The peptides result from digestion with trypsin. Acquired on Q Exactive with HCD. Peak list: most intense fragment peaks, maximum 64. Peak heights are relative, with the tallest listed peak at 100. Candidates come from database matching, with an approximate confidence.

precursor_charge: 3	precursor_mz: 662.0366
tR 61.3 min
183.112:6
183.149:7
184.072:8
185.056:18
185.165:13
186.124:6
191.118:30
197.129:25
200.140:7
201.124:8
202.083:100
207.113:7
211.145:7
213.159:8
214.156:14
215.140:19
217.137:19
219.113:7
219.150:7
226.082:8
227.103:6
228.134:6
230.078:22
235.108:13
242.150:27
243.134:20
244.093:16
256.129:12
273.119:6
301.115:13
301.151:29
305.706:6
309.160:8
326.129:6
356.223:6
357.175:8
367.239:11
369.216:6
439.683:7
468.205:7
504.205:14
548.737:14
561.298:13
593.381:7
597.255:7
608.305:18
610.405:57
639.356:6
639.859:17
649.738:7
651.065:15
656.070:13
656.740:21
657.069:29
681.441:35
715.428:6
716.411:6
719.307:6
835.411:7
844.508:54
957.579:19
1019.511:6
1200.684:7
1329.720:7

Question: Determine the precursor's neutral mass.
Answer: 1983.088 Da; that is (m/z − 1.00728) times 3.

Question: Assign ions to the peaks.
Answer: {"y5": 610.41, "y5^2+": 305.71, "y6": 681.44, "y7": 844.51, "y10": 1200.68, "y11": 1329.72, "b2": 202.08, "b3": 301.15, "y5-NH3": 593.38, "b2-H2O": 184.07, "b2-NH3": 185.06, "IEN internal": 357.18}

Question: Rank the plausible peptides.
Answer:
1) SNVLQIENELYAPIRPK	0.99

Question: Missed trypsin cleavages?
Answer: None present.

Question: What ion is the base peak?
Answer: At m/z 202.083 the ion is b2, which denotes the first 2 residues (SN), charge 1+.

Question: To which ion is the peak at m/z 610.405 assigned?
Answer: m/z 610.405: y5, the last 5 residues (PIRPK), charge 1+.